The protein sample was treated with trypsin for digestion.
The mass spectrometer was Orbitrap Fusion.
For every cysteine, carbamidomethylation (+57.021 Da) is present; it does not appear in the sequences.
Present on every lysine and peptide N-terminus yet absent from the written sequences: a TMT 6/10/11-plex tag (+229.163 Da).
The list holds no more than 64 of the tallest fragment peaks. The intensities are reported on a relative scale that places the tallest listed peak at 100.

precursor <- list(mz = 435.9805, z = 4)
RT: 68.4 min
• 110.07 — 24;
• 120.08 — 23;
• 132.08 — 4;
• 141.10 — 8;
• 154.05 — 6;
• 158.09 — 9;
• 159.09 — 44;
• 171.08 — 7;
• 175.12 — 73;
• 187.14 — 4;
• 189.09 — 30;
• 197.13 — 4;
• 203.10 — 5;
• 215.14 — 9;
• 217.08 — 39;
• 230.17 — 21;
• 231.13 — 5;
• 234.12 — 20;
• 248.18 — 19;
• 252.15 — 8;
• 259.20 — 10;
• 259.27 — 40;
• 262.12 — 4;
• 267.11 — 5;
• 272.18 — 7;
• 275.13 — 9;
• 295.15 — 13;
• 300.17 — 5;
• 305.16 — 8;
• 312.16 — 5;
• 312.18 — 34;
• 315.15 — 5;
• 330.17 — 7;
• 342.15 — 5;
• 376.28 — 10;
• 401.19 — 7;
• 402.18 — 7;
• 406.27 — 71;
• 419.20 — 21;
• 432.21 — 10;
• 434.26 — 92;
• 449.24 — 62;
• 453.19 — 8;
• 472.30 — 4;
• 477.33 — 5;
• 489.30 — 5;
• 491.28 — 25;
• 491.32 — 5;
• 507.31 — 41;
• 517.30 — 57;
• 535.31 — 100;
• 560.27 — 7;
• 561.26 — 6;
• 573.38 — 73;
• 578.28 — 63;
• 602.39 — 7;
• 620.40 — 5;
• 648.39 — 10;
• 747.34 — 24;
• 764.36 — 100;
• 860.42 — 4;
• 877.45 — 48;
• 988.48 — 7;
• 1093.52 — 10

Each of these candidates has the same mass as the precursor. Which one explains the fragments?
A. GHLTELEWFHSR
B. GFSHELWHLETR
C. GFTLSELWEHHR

Select C (GFTLSELWEHHR).

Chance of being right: 99%
Explained peaks: 110.07 is Imm-H, 120.08 is Imm-F, 158.09 is y_1-NH3, 159.09 is Imm-W, 175.12 is y_1, 187.14 is int(TL-CO), 189.09 is int(SE-CO), 197.13 is int(TL-H2O), 215.14 is int(TL), 217.08 is int(SE), 230.17 is cleaved tag, 259.20 is a_1, 267.11 is int(EH), 272.18 is int(LW-CO), 275.13 is int(HH), 295.15 is y_2-NH3, 300.17 is int(LW), 312.16 is int(LSE-H2O), 312.18 is y_2, 330.17 is int(LSE), 406.27 is a_2, 432.21 is y_3-NH3, 434.26 is b_2, 449.24 is y_3, 453.19 is int(WEH), 507.31 is a_3, 517.30 is b_3-H2O, 535.31 is b_3, 560.27 is y_4-H2O, 561.26 is y_4-NH3, 578.28 is y_4, 620.40 is a_4, 648.39 is b_4, 747.34 is y_5-NH3, 764.36 is y_5, 860.42 is y_6-NH3, 877.45 is y_6, 988.48 is y_7-H2O, 1093.52 is y_8